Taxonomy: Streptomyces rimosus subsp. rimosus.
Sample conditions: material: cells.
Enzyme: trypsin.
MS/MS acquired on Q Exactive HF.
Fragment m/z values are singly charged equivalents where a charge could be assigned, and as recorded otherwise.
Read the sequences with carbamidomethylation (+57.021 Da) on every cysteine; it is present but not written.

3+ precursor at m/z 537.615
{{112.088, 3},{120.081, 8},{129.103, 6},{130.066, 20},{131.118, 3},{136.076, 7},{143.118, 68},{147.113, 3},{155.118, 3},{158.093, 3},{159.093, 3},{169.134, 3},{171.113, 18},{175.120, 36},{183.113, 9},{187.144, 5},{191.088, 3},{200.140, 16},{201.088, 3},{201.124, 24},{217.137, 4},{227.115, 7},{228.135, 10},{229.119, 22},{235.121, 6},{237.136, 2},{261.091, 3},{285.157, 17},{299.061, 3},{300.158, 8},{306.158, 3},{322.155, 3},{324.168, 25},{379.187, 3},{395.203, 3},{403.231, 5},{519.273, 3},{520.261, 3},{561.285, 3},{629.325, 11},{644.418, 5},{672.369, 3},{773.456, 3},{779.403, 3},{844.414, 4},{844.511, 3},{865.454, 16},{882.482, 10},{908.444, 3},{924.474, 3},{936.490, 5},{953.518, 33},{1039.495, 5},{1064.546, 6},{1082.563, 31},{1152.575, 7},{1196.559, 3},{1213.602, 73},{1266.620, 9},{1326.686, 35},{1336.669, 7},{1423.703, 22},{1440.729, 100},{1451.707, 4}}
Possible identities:
1) GINLMEAPRPELDR [99%]
Molecular formula: C68H115N21O22S
Calculated mass: 1609.8246 Da
Protein match: TrmH family tRNA/rRNA methyltransferase (SRIMR7_16350, A0ABY3Z2I3)
Species: Streptomyces rimosus
Order not shown by the fragments: G1-I2, P8-R9, P10-E11, L12-D13
Explained peaks:
imm. R-NH3 112.088
a2 143.118
y1-NH3 158.093
b2 171.113
y1 175.120
internal-IN-CO 200.140
internal-EA 201.088
internal-LD-CO 201.124
internal-IN 228.135
internal-LD 229.119
internal-ME 261.091
b3 285.157
y3 403.231
y5 629.325
y7-NH3 865.454
y7 882.482
y8-NH3 936.490
y8 953.518
y9-H2O 1064.546
y9 1082.563
y10 1213.602
y11 1326.686
y12-NH3 1423.703
y12 1440.729